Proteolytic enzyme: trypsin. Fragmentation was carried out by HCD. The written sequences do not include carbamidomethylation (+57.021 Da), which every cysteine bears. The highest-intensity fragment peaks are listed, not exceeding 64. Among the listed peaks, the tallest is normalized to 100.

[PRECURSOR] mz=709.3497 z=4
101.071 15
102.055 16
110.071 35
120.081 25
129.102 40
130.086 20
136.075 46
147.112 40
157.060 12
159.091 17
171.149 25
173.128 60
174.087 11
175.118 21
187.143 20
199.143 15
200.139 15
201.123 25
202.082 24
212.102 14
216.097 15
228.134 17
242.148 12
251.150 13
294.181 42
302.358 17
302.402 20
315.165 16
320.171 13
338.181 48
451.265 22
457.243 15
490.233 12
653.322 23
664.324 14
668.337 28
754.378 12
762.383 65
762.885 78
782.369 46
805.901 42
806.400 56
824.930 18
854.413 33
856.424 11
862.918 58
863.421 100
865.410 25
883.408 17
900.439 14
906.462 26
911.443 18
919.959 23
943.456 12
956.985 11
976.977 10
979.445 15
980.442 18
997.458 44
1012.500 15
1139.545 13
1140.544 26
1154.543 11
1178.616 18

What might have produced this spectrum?
SIHLSDETNLNSPVRPYENPNYFK
Estimated confidence: high
Also possible: none

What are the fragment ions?
- 863.421: y14++ M+1
- 762.885: y12++ M+1
- 762.383: y12++
- 173.128: a2
- 862.918: y14++
- 806.400: y13++ M+1
- 338.181: b3
- 136.075: Y immonium
- 782.369: b7
- 997.458: b9
- 805.901: y13++
- 294.181: y2
- 147.112: y1
- 129.102: y1-H2O
- 110.071: H immonium
- 854.413: y14-NH3++
- 668.337: y5
- 120.081: F immonium
- 201.123: b2
- 865.410: b8-H2O
- 202.082: internal NS
- 653.322: b6
- 451.265: b4
- 130.086: y1-NH3
- 980.442: b9-H2O M+1
- 883.408: b8
- 228.134: internal NL
- 315.165: internal LNS
- 102.055: E immonium
- 457.243: y3
- 216.097: internal TN
- 979.445: b9-H2O
- 200.139: internal NL-CO
- 664.324: y10++
- 212.102: internal NP
- 251.150: internal IH
- 320.171: b3-H2O
- 754.378: b14++
- 490.233: b9-H2O++
- 174.087: internal NS-CO

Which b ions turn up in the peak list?
b2, b3, b4, b6, b7, b8, b9 and b14.

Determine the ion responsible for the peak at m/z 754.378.
The peak at m/z 754.378 is assigned to b14++, which represents the first 14 residues (SIHLSDETNLNSPV), charge 2+.

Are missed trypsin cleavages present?
The peptide contains none.

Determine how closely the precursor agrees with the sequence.
Calculated m/z: 709.3491; error: +0.9 ppm.